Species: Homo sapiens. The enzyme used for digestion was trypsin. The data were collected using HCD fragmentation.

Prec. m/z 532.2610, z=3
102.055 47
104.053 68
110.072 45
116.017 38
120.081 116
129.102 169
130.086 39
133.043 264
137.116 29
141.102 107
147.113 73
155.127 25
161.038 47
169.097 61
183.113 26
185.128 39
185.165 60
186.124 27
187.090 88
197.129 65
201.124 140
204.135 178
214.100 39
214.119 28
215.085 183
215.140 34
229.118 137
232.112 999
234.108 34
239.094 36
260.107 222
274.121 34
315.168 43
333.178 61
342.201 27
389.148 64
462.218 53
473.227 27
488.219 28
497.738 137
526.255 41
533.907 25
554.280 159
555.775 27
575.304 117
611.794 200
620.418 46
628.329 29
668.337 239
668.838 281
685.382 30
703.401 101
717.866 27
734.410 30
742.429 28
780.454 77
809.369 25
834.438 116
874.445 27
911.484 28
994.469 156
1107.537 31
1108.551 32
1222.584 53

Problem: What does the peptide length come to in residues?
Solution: A total of 13 residues.

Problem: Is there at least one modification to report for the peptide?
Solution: Yes, record carbamidomethylation on C1 and carbamidomethylation on C6.

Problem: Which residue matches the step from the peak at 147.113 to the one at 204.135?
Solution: Between the peaks lies a gap of 57.022, matching glycine (G), for which the residue mass is 57.021.

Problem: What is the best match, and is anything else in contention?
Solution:
#1 C(cam)VIDIC(cam)MKLEEGK (prob. 0.99)

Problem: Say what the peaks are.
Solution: 147.113 = y1, 204.135 = y2, 333.178 = y3, 462.218 = y4, 575.304 = y5, 703.401 = y6, 834.438 = y7, 994.469 = y8, 497.738 = y8++, 554.280 = y9++, 1222.584 = y10, 611.794 = y10++, 668.337 = y11++, 717.866 = y12++, 260.107 = b2, 488.219 = b4, 129.102 = y1-H2O, 130.086 = y1-NH3, 186.124 = y2-H2O, 315.168 = y3-H2O, 685.382 = y6-H2O, 133.043 = a1, 232.112 = a2, 526.255 = parent-H2O+++, 201.124 = ID-CO internal, 229.118 = ID internal, 274.121 = IC(cam) internal, 342.201 = IDI internal, 389.148 = DIC(cam) internal, 102.055 = immonium E, 104.053 = immonium M, 668.838 = y11++ 13C

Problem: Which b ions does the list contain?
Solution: b2 and b4.

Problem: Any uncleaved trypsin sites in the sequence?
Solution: Cleavage was missed after K8, for a total of 1.

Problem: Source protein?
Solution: Eukaryotic translation initiation factor 3 subunit D (EIF3D, O15371), residues 493 to 505.

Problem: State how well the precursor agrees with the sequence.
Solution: Theoretical m/z 532.2594; mass error +2.9 ppm.